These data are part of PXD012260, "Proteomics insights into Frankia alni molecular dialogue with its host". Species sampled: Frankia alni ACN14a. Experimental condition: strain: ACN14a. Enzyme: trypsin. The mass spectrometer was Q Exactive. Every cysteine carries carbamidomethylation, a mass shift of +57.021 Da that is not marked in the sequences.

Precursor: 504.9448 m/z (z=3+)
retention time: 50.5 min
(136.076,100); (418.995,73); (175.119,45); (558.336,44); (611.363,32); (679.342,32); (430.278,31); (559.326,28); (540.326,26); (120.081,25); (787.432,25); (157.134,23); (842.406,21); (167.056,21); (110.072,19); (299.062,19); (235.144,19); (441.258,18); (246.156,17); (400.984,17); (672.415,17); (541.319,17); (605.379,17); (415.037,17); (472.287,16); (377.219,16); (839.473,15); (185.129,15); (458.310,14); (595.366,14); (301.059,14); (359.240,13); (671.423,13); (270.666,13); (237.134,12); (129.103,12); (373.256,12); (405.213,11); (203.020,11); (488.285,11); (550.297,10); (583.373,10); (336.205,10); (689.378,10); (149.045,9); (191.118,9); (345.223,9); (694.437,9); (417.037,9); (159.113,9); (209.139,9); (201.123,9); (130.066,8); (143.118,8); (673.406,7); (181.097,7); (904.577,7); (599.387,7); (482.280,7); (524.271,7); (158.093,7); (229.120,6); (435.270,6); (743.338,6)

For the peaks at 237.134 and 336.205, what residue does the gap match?
Gap of 99.071 observed, consistent with residue mass 99.068 for valine (V).

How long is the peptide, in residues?
The peptide is 13 residues long.

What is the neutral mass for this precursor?
1511.813 Da = 3 × (m/z − 1.00728).

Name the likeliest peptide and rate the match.
HVVVDEYLQALAR [0.99]

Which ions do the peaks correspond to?
ion	m/z
immonium Y	136.076
y1	175.119
y5	558.336
b6	679.342
y4	430.278
b7	842.406
immonium H	110.072
y2	246.156
y3	359.240
y6	671.423
b2	237.134
internal YLQ	405.213
b5	550.297
b3	336.205
a2	209.139
y1-NH3	158.093
b4	435.270

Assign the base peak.
Peak m/z 136.076 -> immonium Y: the immonium ion of tyrosine.

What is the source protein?
Aminoglycoside phosphotransferase domain-containing protein (FRAAL0871, Q0RSC5), residues 91 to 103.